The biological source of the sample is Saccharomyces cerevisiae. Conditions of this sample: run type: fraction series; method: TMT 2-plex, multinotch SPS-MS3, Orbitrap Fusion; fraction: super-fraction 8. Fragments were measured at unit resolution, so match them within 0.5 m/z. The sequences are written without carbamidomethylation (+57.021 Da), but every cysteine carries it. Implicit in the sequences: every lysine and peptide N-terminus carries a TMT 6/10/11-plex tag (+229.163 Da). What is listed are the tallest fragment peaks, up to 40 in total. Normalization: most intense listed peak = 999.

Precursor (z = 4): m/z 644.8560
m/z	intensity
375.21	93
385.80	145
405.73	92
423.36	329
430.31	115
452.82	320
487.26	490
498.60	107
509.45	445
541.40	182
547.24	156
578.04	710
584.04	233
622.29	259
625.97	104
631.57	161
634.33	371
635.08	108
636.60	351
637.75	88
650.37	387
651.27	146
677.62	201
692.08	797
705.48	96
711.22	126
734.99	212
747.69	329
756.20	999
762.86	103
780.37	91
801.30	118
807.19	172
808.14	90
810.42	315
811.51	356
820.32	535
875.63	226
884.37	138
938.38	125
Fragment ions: 375.21: y_3 | 547.24: y_5 | 452.82: y_6²⁺ | 509.45: y_7²⁺ | 578.04: y_8²⁺ | 634.33: y_9²⁺ | 423.36: y_9³⁺ | 692.08: y_10²⁺ | 756.20: y_11²⁺ | 820.32: y_12²⁺ | 884.37: y_13²⁺ | 430.31: b_2 | 487.26: b_3 | 650.37: b_4 | 810.42: b_5 | 938.38: b_6 | 780.37: b_11²⁺ | 677.62: b_13³⁺ | 734.99: b_15³⁺ | 651.27: b_4 iso1
Match: SIGYCQQQDLHLKTATVR
Confidence: almost certain
PTMs: only the fixed ones
Monoisotopic mass: 2575.3946 Da
Precursor error: +0.1 ppm
Precursor neutral mass: 2575.395 Da
Residues the ladder does not order: S1-I2, T14-A15, T16-R18